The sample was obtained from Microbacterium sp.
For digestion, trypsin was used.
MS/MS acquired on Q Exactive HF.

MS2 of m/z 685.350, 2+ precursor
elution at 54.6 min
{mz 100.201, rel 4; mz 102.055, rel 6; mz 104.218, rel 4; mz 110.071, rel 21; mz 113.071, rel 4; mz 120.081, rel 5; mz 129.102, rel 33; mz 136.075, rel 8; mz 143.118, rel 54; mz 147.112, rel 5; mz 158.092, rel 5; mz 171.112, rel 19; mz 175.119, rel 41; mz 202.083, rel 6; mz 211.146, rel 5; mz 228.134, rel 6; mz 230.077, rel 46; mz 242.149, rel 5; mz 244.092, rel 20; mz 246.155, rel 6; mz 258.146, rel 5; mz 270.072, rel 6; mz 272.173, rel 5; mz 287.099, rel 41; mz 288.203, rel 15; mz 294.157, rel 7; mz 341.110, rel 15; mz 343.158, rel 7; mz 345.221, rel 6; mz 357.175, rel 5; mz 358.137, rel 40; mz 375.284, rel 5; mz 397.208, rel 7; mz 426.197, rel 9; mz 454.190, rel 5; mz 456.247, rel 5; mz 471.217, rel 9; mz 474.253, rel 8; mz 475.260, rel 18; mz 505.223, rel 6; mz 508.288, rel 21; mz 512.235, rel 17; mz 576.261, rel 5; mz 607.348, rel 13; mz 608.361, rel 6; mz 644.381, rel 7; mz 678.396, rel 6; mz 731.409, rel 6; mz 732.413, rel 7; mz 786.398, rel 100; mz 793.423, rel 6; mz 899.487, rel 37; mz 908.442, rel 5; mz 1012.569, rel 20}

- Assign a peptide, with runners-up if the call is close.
  NDGALLPLADDQK (prob. 0.99)

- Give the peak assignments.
  m/z 147.11: y1
m/z 505.22: y4
m/z 576.26: y5
m/z 786.40: y7
m/z 899.49: y8
m/z 1012.57: y9
m/z 230.08: b2
m/z 287.10: b3
m/z 358.14: b4
m/z 471.22: b5
m/z 129.10: y1-H2O
m/z 258.15: y2-NH3
m/z 270.07: b3-NH3
m/z 341.11: b4-NH3
m/z 454.19: b5-NH3
m/z 202.08: a2
m/z 211.15: LP internal
m/z 242.15: GAL internal
m/z 244.09: DQ internal
m/z 357.18: DGAL internal
m/z 397.21: PLAD internal
m/z 512.24: PLADD internal

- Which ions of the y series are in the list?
  y1, y4, y5, y7, y8 and y9.

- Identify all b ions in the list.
  b2, b3, b4 and b5.

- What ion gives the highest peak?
  mz=786.398; ion=y7; description=the last 7 residues (PLADDQK), charge 1+